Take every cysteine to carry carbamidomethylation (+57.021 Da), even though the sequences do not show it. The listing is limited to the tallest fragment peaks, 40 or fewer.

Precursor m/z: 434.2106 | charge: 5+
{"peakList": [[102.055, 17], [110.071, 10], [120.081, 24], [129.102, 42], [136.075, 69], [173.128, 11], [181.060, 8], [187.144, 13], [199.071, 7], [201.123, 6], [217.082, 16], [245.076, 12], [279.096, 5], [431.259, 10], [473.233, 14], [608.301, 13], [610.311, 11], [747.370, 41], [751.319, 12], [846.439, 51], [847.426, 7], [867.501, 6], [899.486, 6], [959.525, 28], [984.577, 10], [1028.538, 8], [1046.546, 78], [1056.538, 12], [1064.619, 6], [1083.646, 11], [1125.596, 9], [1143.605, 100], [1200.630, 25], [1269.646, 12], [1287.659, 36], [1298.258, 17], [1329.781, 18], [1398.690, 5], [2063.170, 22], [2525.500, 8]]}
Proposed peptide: SKQEYDESGPSIVHRKCF
ID confidence: very likely, 90%
Competing matches: KSQEYDESGPSIVHRKCF (long shot, 5%)
Molecular formula: C93H143N27O31S | Precursor mass error: +0.1 ppm | Backbone bonds with an ion: 10 of 17 | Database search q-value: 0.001 | Measured neutral mass: 2166.017 Da
Assigned peaks for the first candidate:
| m/z | ion |
|---|---|
| 102.055 | immonium E |
| 110.071 | immonium H |
| 120.081 | immonium F |
| 136.075 | immonium Y |
| 173.128 | internal-SI-CO |
| 199.071 | internal-ES-H2O |
| 201.123 | internal-SI |
| 217.082 | internal-ES |
| 245.076 | internal-DE |
| 279.096 | internal-YD |
| 473.233 | b4 |
| 610.311 | y4 |
| 747.370 | y5 |
| 751.319 | b6 |
| 846.439 | y6 |
| 959.525 | y7 |
| 1028.538 | y8-H2O |
| 1046.546 | y8 |
| 1125.596 | y9-H2O |
| 1143.605 | y9 |
| 1200.630 | y10 |
| 1269.646 | y11-H2O |
| 1287.659 | y11 |
| 1398.690 | y12-H2O |

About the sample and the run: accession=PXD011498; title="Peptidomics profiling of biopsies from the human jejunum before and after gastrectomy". The material is from Homo sapiens. Recorded for this sample: material: jejunum biopsy tissue; extract: peptides, guanidine HCl homogenate, acetonitrile precipitation, HLB solid phase extraction, reduced and alkylated. Proteolytic digestion was not part of the sample preparation. The measurements were made on Q Exactive.